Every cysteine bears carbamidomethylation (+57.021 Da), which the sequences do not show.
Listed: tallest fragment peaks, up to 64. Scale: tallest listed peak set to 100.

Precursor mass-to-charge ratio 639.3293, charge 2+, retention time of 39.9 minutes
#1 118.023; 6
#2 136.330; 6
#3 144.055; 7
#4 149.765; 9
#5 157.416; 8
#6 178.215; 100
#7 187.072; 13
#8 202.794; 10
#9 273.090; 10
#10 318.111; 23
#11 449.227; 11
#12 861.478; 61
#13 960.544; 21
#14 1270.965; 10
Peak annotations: 187.072 -> b2 | 318.111 -> b3 | 861.478 -> y7 | 960.544 -> y8
Proposed peptides:
#1 DAMVAK[+114.0429]VNTSK [0.85]
PTMs: a diglycine remnant of ubiquitin on K6
Elemental formula: C52H92N16O19S
Calculated mass: 1276.6445 Da
Mass error: -0.4 ppm
Bond coverage: 3 of 10
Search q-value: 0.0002
Organism: Homo sapiens
Order not shown by the fragments: D1-A2, A5-K11

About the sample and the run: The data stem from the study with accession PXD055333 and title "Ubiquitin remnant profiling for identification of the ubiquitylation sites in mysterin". The analysed material came from Homo sapiens. Protein cleavage by trypsin. Fragmentation by HCD; spectra measured on Orbitrap Fusion Lumos.